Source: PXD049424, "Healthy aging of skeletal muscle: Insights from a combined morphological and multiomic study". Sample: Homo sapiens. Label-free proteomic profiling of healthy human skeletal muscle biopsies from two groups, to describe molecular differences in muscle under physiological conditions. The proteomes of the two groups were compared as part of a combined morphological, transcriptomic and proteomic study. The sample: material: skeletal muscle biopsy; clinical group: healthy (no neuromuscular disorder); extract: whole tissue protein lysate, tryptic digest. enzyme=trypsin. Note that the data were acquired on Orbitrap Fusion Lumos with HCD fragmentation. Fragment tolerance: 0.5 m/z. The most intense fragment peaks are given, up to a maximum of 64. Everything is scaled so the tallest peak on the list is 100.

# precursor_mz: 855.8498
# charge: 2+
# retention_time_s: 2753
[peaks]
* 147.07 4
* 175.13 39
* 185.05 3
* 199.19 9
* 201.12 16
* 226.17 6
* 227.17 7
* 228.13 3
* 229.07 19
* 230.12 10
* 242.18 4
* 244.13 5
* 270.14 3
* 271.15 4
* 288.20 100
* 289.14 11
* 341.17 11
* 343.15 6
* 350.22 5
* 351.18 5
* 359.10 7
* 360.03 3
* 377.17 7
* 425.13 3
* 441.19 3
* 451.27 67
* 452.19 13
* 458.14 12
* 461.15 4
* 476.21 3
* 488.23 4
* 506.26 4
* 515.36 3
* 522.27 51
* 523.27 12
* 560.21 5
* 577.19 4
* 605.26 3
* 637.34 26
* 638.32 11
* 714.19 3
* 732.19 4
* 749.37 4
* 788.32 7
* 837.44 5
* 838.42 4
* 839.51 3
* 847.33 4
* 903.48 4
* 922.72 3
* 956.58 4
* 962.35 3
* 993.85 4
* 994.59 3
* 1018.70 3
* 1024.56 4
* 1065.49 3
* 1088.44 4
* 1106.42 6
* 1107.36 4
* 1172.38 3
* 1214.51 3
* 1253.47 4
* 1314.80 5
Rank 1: VENDFGSSSC(triox)DAYLR, probable
Formula: C69H103N19O30S | Calculated monoisotopic mass: 1709.6839 Da | Bond coverage: 11 of 14 | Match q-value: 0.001 | From protein: Titin (TTN, Q8WZ42) | Residues: 6142-6156 | Protein's organism: Homo sapiens | Residues the ladder does not order: V1-E2, G6-S7
Labelled peaks: y(1) = 175.13, a(2) = 201.12, b(2) = 229.07, y(2)-H2O = 270.14, y(2)-NH3 = 271.15, y(2) = 288.20, b(3) = 343.15, b(4)-NH3 = 441.19, y(3) = 451.27, y(3) 13C = 452.19, b(4) = 458.14, y(4) = 522.27, y(4) 13C = 523.27, a(5) = 577.19, b(5) = 605.26, y(5) = 637.34, y(5) 13C = 638.32, b(7)-NH3 = 732.19, b(7) = 749.37, y(6) = 788.32, y(8) = 962.35, y(10)-H2O = 1088.44, y(10) = 1106.42, y(10) 13C = 1107.36, b(11)-NH3 = 1172.38, y(11) = 1253.47